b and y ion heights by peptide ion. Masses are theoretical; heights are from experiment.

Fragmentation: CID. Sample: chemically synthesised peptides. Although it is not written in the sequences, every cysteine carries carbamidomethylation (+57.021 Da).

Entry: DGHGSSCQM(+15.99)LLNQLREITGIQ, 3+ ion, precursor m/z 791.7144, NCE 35
260.1605 [1%] y2,
271.1037 [1%] b6++,
310.1146 [1%] b3,
317.1819 [2%] y3,
351.1190 [1%] b7++,
367.1360 [1%] b4,
415.1483 [1%] b8++,
418.2296 [4%] y4,
454.1681 [1%] b5,
465.2744 [1%] y8++,
488.6660 [1%] b9++,
529.3036 [1%] y9++,
531.3137 [1%] y5,
541.2001 [1%] b6,
545.2081 [1%] b10++,
586.3251 [1%] y10++,
601.7501 [1%] b11++,
660.3563 [1%] y6,
699.4092 [21%] y12++,
701.2308 [10%] b7,
722.8008 [2%] b13++,
816.4574 [3%] y7,
829.2894 [1%] b8,
836.9562 [1%] y14++,
857.3934 [4%] b15++,
921.9147 [2%] b16++,
929.5414 [1%] y8,
960.4875 [1%] y16++,
978.4567 [31%] b17++,
1028.9806 [30%] b18++,
1032.5143 [1%] y18++,
1057.4913 [41%] b19++,
1057.6000 [41%] y9,
1089.4088 [1%] b10,
1101.0437 [1%] y19++,
1114.0333 [100%] b20++,
1129.5544 [1%] y20++,
1171.6429 [1%] y10,
1202.4929 [1%] b11,
1284.7271 [1%] y11,
1316.5358 [1%] b12,
1397.8110 [1%] y12,
1444.5944 [1%] b13,
1544.8464 [1%] y13,
1557.6785 [1%] b14,
1672.9050 [1%] y14,
1713.7795 [1%] b15

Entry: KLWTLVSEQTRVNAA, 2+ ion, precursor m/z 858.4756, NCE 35
242.1863 [1%] b2,
275.1350 [1%] y3,
374.2034 [1%] y4,
428.2656 [8%] b3,
479.2738 [2%] b8++,
488.2463 [1%] y9++,
529.3133 [8%] b4,
530.3045 [13%] y5,
543.3031 [2%] b9++,
594.3226 [3%] y11++,
631.3522 [17%] y6,
642.3973 [24%] b5,
644.8464 [4%] y12++,
671.8775 [12%] b11++,
721.4117 [46%] b12++,
737.8860 [3%] y13++,
741.4658 [53%] b6,
759.4108 [22%] y7,
778.4332 [49%] b13++,
794.4281 [18%] y14++,
813.9517 [78%] b14++,
828.4978 [10%] b7,
888.4534 [16%] y8,
957.5404 [11%] b8,
975.4854 [100%] y9,
1074.5538 [68%] y10,
1085.5990 [12%] b9,
1186.6466 [7%] b10,
1187.6378 [26%] y11,
1288.6855 [18%] y12,
1342.7478 [9%] b11,
1441.8162 [4%] b12,
1474.7649 [20%] y13,
1555.8591 [1%] b13,
1587.8489 [8%] y14

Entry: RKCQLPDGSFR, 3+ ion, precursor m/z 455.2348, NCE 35
143.1053 [1%] b2++,
175.1190 [5%] y1,
205.1133 [1%] y3++,
223.1206 [2%] b3++,
285.2033 [4%] b2,
287.1499 [2%] b4++,
291.1375 [1%] y5++,
322.1874 [3%] y2,
339.6639 [55%] y6++,
343.6920 [22%] b5++,
392.2184 [8%] b6++,
396.2060 [6%] y7++,
409.2194 [2%] y3,
449.7318 [47%] b7++,
460.2352 [1%] y8++,
466.2408 [27%] y4,
478.2426 [4%] b8++,
540.2505 [5%] y9++,
573.2926 [6%] b4,
581.2678 [21%] y5,
595.2928 [4%] b10++,
604.2980 [3%] y10++,
678.3206 [100%] y6,
686.3766 [27%] b5,
783.4294 [1%] b6,
791.4046 [1%] y7,
898.4564 [1%] b7,
919.4632 [1%] y8,
1079.4939 [1%] y9

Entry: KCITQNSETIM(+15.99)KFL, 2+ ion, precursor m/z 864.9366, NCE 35
279.1703 [5%] y2,
289.1329 [1%] b2,
402.2169 [3%] b3,
407.2653 [6%] y3,
449.2411 [1%] y7++,
481.2240 [1%] b8++,
503.2646 [2%] b4,
531.7479 [3%] b9++,
554.3007 [7%] y4,
588.2899 [2%] b10++,
631.3232 [4%] b5,
661.8076 [5%] b11++,
664.3317 [1%] y11++,
667.3848 [9%] y5,
725.8550 [37%] b12++,
745.3661 [6%] b6,
768.4324 [25%] y6,
799.3893 [100%] b13++,
800.8891 [29%] y13++

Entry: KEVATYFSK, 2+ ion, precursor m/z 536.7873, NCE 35
234.1448 [7%] y2,
258.1448 [6%] b2,
265.1526 [1%] b5++,
272.6419 [1%] y4++,
323.1658 [1%] y5++,
357.2133 [8%] b3,
381.2133 [7%] y3,
420.2185 [1%] b7++,
428.2504 [5%] b4,
463.7346 [1%] b8++,
472.7398 [1%] y8++,
544.2766 [6%] y4,
645.3243 [14%] y5,
692.3614 [4%] b6,
716.3614 [30%] y6,
815.4298 [74%] y7,
839.4298 [10%] b7,
926.4618 [17%] b8,
944.4724 [100%] y8

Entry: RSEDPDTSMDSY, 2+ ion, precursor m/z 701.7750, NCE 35
244.1404 [1%] b2,
269.1132 [10%] y2,
373.1830 [4%] b3,
384.1401 [6%] y3,
401.1723 [1%] b7++,
444.6883 [1%] b8++,
488.2100 [33%] b4,
510.2086 [1%] b9++,
515.1806 [6%] y4,
567.7220 [10%] b10++,
585.2627 [2%] b5,
602.2126 [38%] y5,
611.2380 [100%] b11++,
700.2897 [1%] b6,
801.3373 [25%] b7,
818.2873 [1%] y7,
888.3694 [19%] b8,
915.3400 [15%] y8,
1019.4099 [30%] b9,
1030.3669 [2%] y9,
1134.4368 [22%] b10,
1159.4095 [1%] y10,
1221.4689 [9%] b11,
1246.4417 [1%] y11

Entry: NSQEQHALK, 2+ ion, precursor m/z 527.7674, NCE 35
202.0822 [11%] b2,
260.1969 [19%] y2,
330.1408 [13%] b3,
331.2340 [24%] y3,
363.2007 [3%] y6++,
398.1726 [16%] b7++,
427.2299 [37%] y7++,
454.7147 [11%] b8++,
459.1834 [13%] b4,
468.2929 [28%] y4,
470.7460 [100%] y8++,
587.2420 [5%] b5,
596.3515 [32%] y5,
724.3009 [20%] b6,
725.3940 [49%] y6,
795.3380 [34%] b7,
853.4526 [50%] y7,
908.4221 [61%] b8,
940.4847 [4%] y8

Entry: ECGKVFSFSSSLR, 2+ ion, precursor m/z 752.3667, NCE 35
288.2030 [1%] y2,
290.0805 [3%] b2,
347.1020 [1%] b3,
361.1705 [1%] b6++,
375.2350 [3%] y3,
392.2034 [1%] y7++,
404.6866 [1%] b7++,
462.2671 [5%] y4,
475.1969 [4%] b4,
478.2207 [1%] b8++,
515.2719 [1%] y9++,
549.2991 [15%] y5,
574.2654 [12%] b5,
579.3193 [5%] y10++,
607.8300 [15%] y11++,
665.3108 [1%] b12++,
687.8453 [27%] y12++,
696.3675 [17%] y6,
721.3338 [10%] b6,
783.3995 [41%] y7,
808.3658 [2%] b7,
930.4680 [100%] y8,
955.4342 [2%] b8,
1029.5364 [58%] y9,
1042.4662 [2%] b9,
1129.4983 [1%] b10,
1157.6313 [2%] y10,
1214.6528 [8%] y11,
1216.5303 [1%] b11,
1329.6144 [1%] b12,
1374.6835 [1%] y12

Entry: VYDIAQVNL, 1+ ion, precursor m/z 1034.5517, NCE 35
345.2133 [1%] y3,
378.1660 [4%] b3,
473.2718 [7%] y4,
491.2500 [3%] b4,
544.3090 [7%] y5,
562.2871 [7%] b5,
657.3930 [3%] y6,
690.3457 [27%] b6,
772.4199 [16%] y7,
789.4141 [100%] b7,
903.4570 [26%] b8,
935.4833 [1%] y8

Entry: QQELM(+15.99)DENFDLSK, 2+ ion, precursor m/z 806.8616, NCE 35
234.1448 [7%] y2,
257.1244 [3%] b2,
347.2289 [14%] y3,
362.1872 [1%] y6++,
386.1670 [3%] b3,
426.7085 [1%] y7++,
462.2558 [37%] y4,
484.2220 [1%] y8++,
499.2511 [3%] b4,
557.7397 [3%] y9++,
609.3243 [26%] y5,
614.2817 [25%] y10++,
646.2865 [3%] b5,
678.8030 [9%] y11++,
723.3672 [44%] y6,
742.8323 [6%] y12++,
761.3134 [6%] b6,
852.4098 [28%] y7,
890.3560 [3%] b7,
967.4367 [100%] y8,
1004.3989 [2%] b8,
1114.4722 [78%] y9,
1151.4674 [3%] b9,
1227.5562 [26%] y10,
1266.4943 [5%] b10,
1356.5988 [23%] y11,
1379.5784 [6%] b11,
1466.6104 [4%] b12,
1484.6573 [1%] y12

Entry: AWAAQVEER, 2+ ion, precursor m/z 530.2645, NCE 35
175.1190 [2%] y1,
258.1237 [38%] b2,
304.1616 [11%] y2,
329.1608 [19%] b3,
366.1878 [1%] y6++,
400.1979 [13%] b4,
401.7063 [4%] y7++,
433.2041 [17%] y3,
494.7460 [7%] y8++,
627.3250 [11%] b6,
660.3311 [24%] y5,
731.3682 [42%] y6,
756.3675 [5%] b7,
802.4053 [100%] y7,
885.4101 [3%] b8,
988.4847 [1%] y8

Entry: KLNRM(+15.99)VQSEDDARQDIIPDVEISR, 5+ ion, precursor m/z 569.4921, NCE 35
175.1190 [2%] y1,
188.1212 [1%] y3++,
220.4601 [1%] b5+++,
242.1863 [1%] b2,
252.6425 [1%] y4++,
253.4829 [1%] b6+++,
262.1510 [6%] y2,
296.1691 [1%] b7+++,
302.1767 [3%] y5++,
325.1798 [1%] b8+++,
330.1865 [1%] b5++,
356.2292 [1%] b3,
368.1940 [1%] b9+++,
375.2350 [24%] y3,
406.5363 [1%] b10+++,
408.2165 [91%] y7++,
464.7585 [2%] y8++,
468.5576 [1%] b12+++,
480.9317 [1%] y12+++,
487.2660 [1%] b8++,
504.2776 [24%] y4,
504.6107 [24%] y13+++,
512.3303 [2%] b4,
520.5914 [1%] b13+++,
521.3006 [1%] y9++,
542.9531 [2%] y14+++,
563.2775 [1%] b14+++,
578.8140 [4%] y10++,
581.2953 [1%] y15+++,
601.6199 [14%] b15+++,
603.3461 [8%] y5,
609.3008 [1%] b10++,
624.3096 [1%] y16+++,
642.8433 [1%] y11++,
653.3203 [1%] y17+++,
659.3657 [2%] b5,
666.8143 [7%] b11++,
677.0092 [100%] b17+++,
702.3328 [1%] b12++,
709.3602 [1%] b18+++,
718.3730 [5%] y6,
729.0292 [1%] y19+++,
747.7025 [21%] b19+++,
756.4125 [1%] y13++,
758.4341 [1%] b6,
780.3834 [1%] b13++,
780.7253 [22%] b20+++,
815.4258 [33%] y7,
823.7394 [19%] b21+++,
844.4127 [1%] b14++,
861.4341 [1%] b22+++,
868.0891 [1%] y22+++,
871.4394 [1%] y15++,
886.4927 [1%] b7,
890.4448 [1%] b23+++,
901.9261 [1%] b15++,
905.7838 [1%] y23+++,
928.5098 [1%] y8,
958.4681 [19%] b16++,
973.5248 [1%] b8,
979.4767 [1%] y17++,
1015.0102 [6%] b17++,
1041.5939 [1%] y9,
1043.5060 [1%] y18++,
1063.5366 [1%] b18++,
1102.5674 [1%] b9,
1121.0500 [1%] b19++,
1332.6212 [1%] b11